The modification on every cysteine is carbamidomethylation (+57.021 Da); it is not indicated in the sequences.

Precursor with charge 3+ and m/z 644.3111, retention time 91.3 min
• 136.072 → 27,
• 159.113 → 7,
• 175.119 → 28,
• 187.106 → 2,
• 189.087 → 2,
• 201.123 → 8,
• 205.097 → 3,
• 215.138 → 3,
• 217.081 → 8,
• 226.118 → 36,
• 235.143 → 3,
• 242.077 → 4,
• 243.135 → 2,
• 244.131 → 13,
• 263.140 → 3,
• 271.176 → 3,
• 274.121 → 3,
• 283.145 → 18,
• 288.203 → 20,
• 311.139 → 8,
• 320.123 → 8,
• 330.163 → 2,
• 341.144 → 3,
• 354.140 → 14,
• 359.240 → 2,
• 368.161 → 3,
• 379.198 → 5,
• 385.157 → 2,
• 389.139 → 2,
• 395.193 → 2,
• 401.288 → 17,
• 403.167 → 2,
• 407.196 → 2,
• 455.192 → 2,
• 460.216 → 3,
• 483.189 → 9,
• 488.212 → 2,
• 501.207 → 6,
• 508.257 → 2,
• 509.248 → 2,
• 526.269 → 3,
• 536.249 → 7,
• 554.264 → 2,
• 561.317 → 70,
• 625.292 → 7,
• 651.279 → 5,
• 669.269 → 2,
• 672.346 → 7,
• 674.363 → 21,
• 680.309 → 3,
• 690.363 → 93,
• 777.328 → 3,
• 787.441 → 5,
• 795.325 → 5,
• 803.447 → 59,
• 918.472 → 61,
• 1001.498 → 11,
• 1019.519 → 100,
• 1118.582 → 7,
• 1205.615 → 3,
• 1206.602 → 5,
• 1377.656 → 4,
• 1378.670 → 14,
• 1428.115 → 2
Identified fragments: internal SV-CO = 159.113 | y1 = 175.119 | internal SV = 187.106 | internal TD-CO = 189.087 | internal VT = 201.123 | internal FG = 205.097 | internal LE-CO = 215.138 | internal TD = 217.081 | b3-H2O = 226.118 | internal VY-CO = 235.143 | internal LE = 243.135 | b3 = 244.131 | internal VY = 263.140 | y2-NH3 = 271.176 | internal CL = 274.121 | internal YF-CO = 283.145 | y2 = 288.203 | internal YF = 311.139 | internal FGD = 320.123 | internal TDL = 330.163 | internal YFG = 368.161 | a4 = 379.198 | internal LEC-H2O = 385.157 | y3 = 401.288 | internal LEC = 403.167 | b4 = 407.196 | internal YFGD = 483.189 | a5 = 526.269 | b5-H2O = 536.249 | b5 = 554.264 | y4 = 561.317 | y5-H2O = 672.346 | y5 = 690.363 | b8-H2O = 795.325 | y6 = 803.447 | y7 = 918.472 | y8-H2O = 1001.498 | y8 = 1019.519 | y9 = 1118.582 | y10 = 1205.615 | y12 = 1377.656
Leading candidate: GSVYFGDSVTDLECLLR (prob. 0.99)
Modified residues: only the fixed ones
Calculated monoisotopic mass: 1929.9142 Da
Mass error: -1.4 ppm
Bonds covered: 13 of 16
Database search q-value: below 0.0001
Protein match: Uncharacterized protein (SMACR_00428, A0A8S8ZR55)
Protein positions: 273-289

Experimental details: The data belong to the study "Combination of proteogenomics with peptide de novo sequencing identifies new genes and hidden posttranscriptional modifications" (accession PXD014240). Organism of origin: Sordaria macrospora. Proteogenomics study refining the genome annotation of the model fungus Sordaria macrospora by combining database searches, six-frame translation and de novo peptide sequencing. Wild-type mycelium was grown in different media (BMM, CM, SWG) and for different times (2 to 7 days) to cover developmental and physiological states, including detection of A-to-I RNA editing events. Conditions of this sample: strain: R19027 (wild type); genotype: wild type; genome: PRJNA391581; material: mycelium; time: 7 days; medium: BMM liquid medium; method: trypsin digestion, pH 8. Proteolytic enzyme: trypsin.